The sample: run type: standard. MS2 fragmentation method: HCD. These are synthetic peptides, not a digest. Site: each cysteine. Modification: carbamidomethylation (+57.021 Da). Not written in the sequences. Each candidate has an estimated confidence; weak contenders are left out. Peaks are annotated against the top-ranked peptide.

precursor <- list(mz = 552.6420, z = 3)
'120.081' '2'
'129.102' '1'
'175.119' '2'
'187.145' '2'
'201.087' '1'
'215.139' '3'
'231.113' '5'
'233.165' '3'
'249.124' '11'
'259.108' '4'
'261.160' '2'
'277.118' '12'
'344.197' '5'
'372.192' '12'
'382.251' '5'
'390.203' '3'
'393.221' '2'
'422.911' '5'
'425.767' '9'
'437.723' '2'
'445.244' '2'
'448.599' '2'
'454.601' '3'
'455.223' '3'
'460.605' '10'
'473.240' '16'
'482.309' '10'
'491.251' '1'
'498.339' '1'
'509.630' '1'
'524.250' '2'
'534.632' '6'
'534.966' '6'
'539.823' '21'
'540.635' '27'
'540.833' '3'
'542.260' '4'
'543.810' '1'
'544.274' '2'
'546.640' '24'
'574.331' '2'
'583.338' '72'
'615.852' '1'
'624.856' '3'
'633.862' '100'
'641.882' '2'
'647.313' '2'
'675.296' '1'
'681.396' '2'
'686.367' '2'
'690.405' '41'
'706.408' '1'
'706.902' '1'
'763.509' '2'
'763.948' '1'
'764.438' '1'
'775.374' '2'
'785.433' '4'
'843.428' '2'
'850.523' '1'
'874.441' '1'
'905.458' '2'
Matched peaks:
mz,ion
175.119,y1 +R
382.251,y6 2+
850.523,y7 +S
425.767,y7 2+
482.309,y8 2+ +L
539.823,y9 2+ +D
583.338,y10 2+ +S
633.862,y11 2+ +T
422.911,y11 3+
690.405,y12 2+ +L
460.605,y12 3+
509.630,y13 3+ +F
277.118,b2 +EF
390.203,b3 +L
491.251,b4 +T
574.331,y10-H2O 2+
624.856,y11-H2O 2+
681.396,y12-H2O 2+
259.108,b2-H2O
372.192,b3-H2O
473.240,b4-H2O
675.296,b6-H2O
249.124,a2
546.640,prec-H2O 3+
187.145,internal-LT-CO
215.139,internal-LT
233.165,internal-FL-CO
261.160,internal-FL
120.081,F immonium
Interpretation: EFLTSDLSPHLLKR (99%)
Formula: C75H122N20O22; Precursor mass error: -0.1 ppm; Intensity explained: 79%; Cleavages seen: 9 of 13; Measured neutral mass: 1654.904 Da; Stretches of unproven order: P9-K13